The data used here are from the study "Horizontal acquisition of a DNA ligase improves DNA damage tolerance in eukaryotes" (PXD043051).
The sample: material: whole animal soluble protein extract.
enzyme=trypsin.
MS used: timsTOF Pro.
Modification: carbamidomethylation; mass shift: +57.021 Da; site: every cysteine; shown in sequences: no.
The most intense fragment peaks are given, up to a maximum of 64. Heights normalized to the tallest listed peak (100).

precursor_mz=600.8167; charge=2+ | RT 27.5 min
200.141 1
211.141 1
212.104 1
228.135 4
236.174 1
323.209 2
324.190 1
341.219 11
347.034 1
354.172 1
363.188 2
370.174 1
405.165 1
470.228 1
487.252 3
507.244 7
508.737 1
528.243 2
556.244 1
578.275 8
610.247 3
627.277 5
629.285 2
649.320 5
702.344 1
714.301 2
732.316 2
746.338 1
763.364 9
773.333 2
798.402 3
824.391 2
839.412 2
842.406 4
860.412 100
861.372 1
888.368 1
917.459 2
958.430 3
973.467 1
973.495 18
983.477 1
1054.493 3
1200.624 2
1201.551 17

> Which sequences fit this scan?
1. NLLPNAASGESK [very high, 99%]

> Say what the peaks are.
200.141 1 a2+
211.141 1 ?
212.104 1 int(PN)
228.135 4 b2+
236.174 1 ?
323.209 2 b3-H2O+
324.190 1 b3-NH3+
341.219 11 b3+
347.034 1 ?
354.172 1 ?
363.188 2 y3+
370.174 1 ?
405.165 1 ?
470.228 1 ?
487.252 3 y10++
507.244 7 y5+
508.737 1 ?
528.243 2 ?
556.244 1 ?
578.275 8 y6+
610.247 3 ?
627.277 5 ?
629.285 2 ?
649.320 5 y7+
702.344 1 ?
714.301 2 ?
732.316 2 ?
746.338 1 y8-NH3+
763.364 9 y8+
773.333 2 ?
798.402 3 ?
824.391 2 ?
839.412 2 ?
842.406 4 y9-H2O+
860.412 100 y9+
861.372 1 ?
888.368 1 ?
917.459 2 ?
958.430 3 ?
973.467 1 ?
973.495 18 y10+
983.477 1 ?
1054.493 3 ?
1200.624 2 precursor+
1201.551 17 ?